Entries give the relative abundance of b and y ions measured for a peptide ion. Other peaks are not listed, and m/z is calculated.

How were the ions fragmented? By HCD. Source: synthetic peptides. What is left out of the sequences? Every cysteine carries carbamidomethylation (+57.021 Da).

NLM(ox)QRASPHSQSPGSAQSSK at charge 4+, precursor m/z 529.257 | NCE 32
147.113 15 y1
228.134 7 b2
234.145 19 y2
321.177 27 y3
381.193 72 y8(2+)
449.235 25 y4
520.273 27 y5
526.259 9 b9(2+)
580.619 12 y17(3+)
607.305 39 y6
629.631 91 y18(3+)
633.804 16 b11(2+)
649.310 45 y13(2+)
664.326 61 y7
667.325 34 y19(3+)
677.320 28 b12(2+)
754.357 18 b14(2+)
761.379 100 y8
817.398 13 b7
848.411 42 y9
976.469 10 y10
1063.501 21 y11

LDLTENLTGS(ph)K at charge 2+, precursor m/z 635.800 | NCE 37
147.113 32 y1
229.118 100 b2
342.202 11 b3
443.250 8 b4
472.180 14 y4
585.264 11 y5
699.307 18 y6
929.398 11 y8

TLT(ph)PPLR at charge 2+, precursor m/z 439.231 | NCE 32
175.119 18 y1
215.139 18 b2
241.658 23 y4(2+)
288.203 3 y2
385.256 34 y3
396.153 5 b3
482.309 100 y4
663.323 2 y5
703.343 2 b6

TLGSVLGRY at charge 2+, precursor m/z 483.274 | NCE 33
182.081 35 y1
215.139 17 b2
272.160 5 b3
395.204 9 y3
508.288 14 y4
607.356 11 y5
694.388 9 y6
751.410 100 y7
864.494 2 y8

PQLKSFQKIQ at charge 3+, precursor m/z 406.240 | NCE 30
147.076 100 y1
226.119 66 b2
234.152 2 b4(2+)
260.160 23 y2
277.668 7 b5(2+)
332.195 4 y5(2+)
339.203 24 b3
351.203 4 b6(2+)
388.255 37 y3
415.232 5 b7(2+)
439.758 18 y7(2+)
467.298 8 b4
479.279 19 b8(2+)
496.300 18 y8(2+)
516.314 27 y4
535.821 6 b9(2+)
554.330 4 b5
560.330 16 y9(2+)
663.382 11 y5
750.414 29 y6
829.457 8 b7
878.509 12 y7
957.552 5 b8

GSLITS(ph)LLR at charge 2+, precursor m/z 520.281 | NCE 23
145.061 4 b2
175.119 13 y1
258.145 29 b3
288.203 9 y2
371.229 32 b4
391.712 14 y6(2+)
401.287 5 y3
448.254 43 y7(2+)
472.277 8 b5
491.770 3 y8(2+)
568.285 22 y4
669.333 100 y5
782.417 71 y6
895.501 10 y7

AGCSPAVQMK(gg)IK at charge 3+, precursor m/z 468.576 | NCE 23
129.066 13 b2
147.113 12 y1
260.197 13 y2
289.096 14 b3
317.191 6 y4(2+)
376.129 10 b4
381.221 16 y5(2+)
430.755 14 y6(2+)
473.181 11 b5
502.335 38 y3
514.800 36 y8(2+)
544.218 100 b6
558.316 37 y9(2+)
572.766 4 b10(2+)
633.375 91 y4
638.331 27 y10(2+)
643.287 32 b7
666.842 20 y11(2+)
761.434 78 y5
771.345 15 b8
860.502 12 y6
902.386 2 b9
931.539 3 y7
1028.592 6 y8

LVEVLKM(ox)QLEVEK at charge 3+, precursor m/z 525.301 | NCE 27
147.113 3 y1
213.160 19 b2
276.155 3 y2
342.202 5 b3
375.224 3 y3
441.271 1 b4
504.266 4 y4
510.773 8 y8(2+)
567.315 14 y9(2+)
616.850 15 y10(2+)
617.350 8 y5
649.873 9 b11(2+)
681.371 100 y11(2+)
730.905 22 y12(2+)
745.409 2 y6
892.444 4 y7
1020.539 2 y8
1133.623 1 y9